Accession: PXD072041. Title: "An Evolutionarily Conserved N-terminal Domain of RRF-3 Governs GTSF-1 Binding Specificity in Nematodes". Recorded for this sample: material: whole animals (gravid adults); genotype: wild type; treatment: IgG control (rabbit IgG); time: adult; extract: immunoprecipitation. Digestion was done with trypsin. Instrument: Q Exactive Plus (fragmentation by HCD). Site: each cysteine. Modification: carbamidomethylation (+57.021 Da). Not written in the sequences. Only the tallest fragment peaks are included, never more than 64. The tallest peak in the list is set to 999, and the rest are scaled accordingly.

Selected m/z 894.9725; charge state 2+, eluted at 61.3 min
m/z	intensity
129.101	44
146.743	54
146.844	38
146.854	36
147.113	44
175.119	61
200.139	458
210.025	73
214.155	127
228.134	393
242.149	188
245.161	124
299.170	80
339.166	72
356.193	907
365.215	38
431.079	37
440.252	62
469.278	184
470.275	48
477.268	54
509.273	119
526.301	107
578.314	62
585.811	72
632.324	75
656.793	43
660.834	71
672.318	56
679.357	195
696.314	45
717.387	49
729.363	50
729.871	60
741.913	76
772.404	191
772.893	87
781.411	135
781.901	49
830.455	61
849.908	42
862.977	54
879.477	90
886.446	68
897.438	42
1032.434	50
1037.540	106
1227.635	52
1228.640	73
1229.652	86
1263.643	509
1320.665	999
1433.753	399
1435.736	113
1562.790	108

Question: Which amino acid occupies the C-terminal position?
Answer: Lysine [K].

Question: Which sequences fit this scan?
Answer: NIQIGPEGTTVTTTTQK (99%)

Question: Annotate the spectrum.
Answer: 147.11 is y1; 477.27 is y4; 578.31 is y5; 679.36 is y6; 879.48 is y8; 1037.54 is y10; 1263.64 is y12; 632.32 is y12^2+; 1320.67 is y13; 660.83 is y13^2+; 1433.75 is y14; 717.39 is y14^2+; 781.41 is y15^2+; 228.13 is b2; 356.19 is b3; 469.28 is b4; 526.30 is b5; 129.10 is y1-H2O; 772.40 is y15-H2O^2+; 772.89 is y15-NH3^2+; 339.17 is b3-NH3; 509.27 is b5-NH3; 200.14 is a2; 886.45 is precursor-NH3^2+; 214.16 is internal-IQ-CO; 242.15 is internal-IQ; 299.17 is internal-QIG

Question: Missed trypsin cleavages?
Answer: Zero missed sites.